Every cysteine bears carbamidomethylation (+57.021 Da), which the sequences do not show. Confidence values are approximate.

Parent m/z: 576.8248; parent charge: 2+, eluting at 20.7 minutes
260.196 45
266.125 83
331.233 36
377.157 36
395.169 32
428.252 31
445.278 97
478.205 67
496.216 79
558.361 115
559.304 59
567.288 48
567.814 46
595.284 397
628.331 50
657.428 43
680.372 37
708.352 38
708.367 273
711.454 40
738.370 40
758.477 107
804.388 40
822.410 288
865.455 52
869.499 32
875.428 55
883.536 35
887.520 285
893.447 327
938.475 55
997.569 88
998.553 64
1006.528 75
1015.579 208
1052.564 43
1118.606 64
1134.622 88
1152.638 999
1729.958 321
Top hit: HQETVINALK
Estimated confidence: almost certain
Theoretical neutral mass: 1151.6299 Da
Mass error: +4.5 ppm
Bonds covered: 9 of 9
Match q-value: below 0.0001
Observed mass: 1151.635 Da
Ion assignments:
- 260.196: y2
- 331.233: y3
- 445.278: y4
- 558.361: y5
- 657.428: y6
- 758.477: y7
- 887.520: y8
- 1015.579: y9
- 266.125: b2
- 395.169: b3
- 496.216: b4
- 595.284: b5
- 708.367: b6
- 822.410: b7
- 893.447: b8
- 1006.528: b9
- 428.252: y4-NH3
- 997.569: y9-H2O
- 998.553: y9-NH3
- 377.157: b3-H2O
- 478.205: b4-H2O
- 567.288: a5
- 680.372: a6
- 865.455: a8
- 567.814: prec-H2O++
- 1152.638: prec

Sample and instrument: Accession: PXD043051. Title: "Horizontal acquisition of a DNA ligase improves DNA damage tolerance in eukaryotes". The sample analysed here came from Adineta vaga. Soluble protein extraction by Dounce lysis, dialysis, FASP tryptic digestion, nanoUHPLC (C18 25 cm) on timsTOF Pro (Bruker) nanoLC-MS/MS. Experimental condition: material: whole animal soluble protein extract. Peptides were produced with trypsin as the protease. What were the spectra measured on? timsTOF Pro.